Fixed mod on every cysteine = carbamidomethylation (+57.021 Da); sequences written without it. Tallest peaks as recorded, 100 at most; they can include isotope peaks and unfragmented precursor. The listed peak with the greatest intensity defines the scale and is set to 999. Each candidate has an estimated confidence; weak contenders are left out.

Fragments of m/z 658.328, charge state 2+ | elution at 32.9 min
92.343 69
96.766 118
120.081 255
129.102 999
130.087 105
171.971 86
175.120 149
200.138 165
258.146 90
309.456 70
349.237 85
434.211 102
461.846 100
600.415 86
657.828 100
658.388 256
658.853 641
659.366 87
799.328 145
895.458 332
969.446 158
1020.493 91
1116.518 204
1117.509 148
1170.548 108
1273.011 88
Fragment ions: F immonium 120.081, y9 1116.518, b2 200.138, y8 969.446, y1 175.120, y6 799.328, y3 434.211
First choice: AKFGLYSDQMR, 99%
Elemental formula: C58H90N16O17S
Theoretical neutral mass: 1314.6391 Da
Explained intensity: 24%
Protein match: Apolipoprotein A-I (Apoa1, P04639)
Species: Rattus norvegicus
Residues the ladder does not order: A1-K2, G4-L5, Y6-D8, Q9-M10

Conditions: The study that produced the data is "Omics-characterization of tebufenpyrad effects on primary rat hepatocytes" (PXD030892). Source organism: Rattus norvegicus. Sample details: treatment: vehicle (DMSO); dose: 0 µM (1% DMSO); time: 24 h. Digest: trypsin. Acquired on Q Exactive.